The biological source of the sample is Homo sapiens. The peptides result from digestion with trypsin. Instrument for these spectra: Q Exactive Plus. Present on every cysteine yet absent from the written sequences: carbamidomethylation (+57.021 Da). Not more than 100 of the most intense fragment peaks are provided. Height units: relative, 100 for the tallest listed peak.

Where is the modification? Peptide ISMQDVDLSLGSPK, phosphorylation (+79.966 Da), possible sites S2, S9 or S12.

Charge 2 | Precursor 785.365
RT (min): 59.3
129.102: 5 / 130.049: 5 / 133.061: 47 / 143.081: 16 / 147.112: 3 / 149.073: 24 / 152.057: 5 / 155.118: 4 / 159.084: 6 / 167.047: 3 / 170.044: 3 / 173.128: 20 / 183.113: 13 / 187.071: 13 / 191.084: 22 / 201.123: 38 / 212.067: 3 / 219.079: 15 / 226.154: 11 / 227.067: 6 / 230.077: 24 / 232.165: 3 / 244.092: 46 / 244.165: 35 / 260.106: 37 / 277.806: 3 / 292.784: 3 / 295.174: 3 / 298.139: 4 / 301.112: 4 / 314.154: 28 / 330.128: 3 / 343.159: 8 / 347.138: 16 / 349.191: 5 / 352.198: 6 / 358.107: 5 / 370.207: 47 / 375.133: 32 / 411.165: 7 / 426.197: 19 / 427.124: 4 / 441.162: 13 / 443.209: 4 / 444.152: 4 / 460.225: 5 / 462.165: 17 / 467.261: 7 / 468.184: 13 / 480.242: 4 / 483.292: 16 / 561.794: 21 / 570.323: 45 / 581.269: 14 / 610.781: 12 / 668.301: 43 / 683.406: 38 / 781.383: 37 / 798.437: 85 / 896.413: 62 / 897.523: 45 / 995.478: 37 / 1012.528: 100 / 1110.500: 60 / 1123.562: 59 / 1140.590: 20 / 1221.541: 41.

The site of modification is S12; the peptide is ISMQDVDLSLGS(+79.97)PK. Judged by y3 at 411.165, y4 at 468.184 and y5 at 581.269, the fit is to S12 and not to S9. It is S12, and not S2, that fits y6 at 668.301, y8 at 896.413 and y10 at 1110.500.

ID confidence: firm
Fragment assignments: 147.11 is y1 | 244.17 is y2 | 411.17 is y3 | 468.18 is y4 | 581.27 is y5 | 668.30 is y6 | 781.38 is y7 | 896.41 is y8 | 995.48 is y9 | 1110.50 is y10 | 201.12 is b2 | 460.23 is b4 | 129.10 is y1-H2O | 226.15 is y2-H2O | 370.21 is y4-H3PO4 | 483.29 is y5-H3PO4 | 570.32 is y6-H3PO4 | 683.41 is y7-H3PO4 | 798.44 is y8-H3PO4 | 1012.53 is y10-H3PO4 | 1140.59 is y11-H3PO4 | 1221.54 is y11-NH3 | 610.78 is y11-H2O^2 | 183.11 is b2-H2O | 314.15 is b3-H2O | 173.13 is a2 | 191.08 is int. SM-CO | 219.08 is int. SM | 244.09 is int. QD | 260.11 is int. MQ | 330.13 is int. DVD | 343.16 is int. QDV | 347.14 is int. SMQ | 375.13 is int. MQD | 462.17 is int. SMQD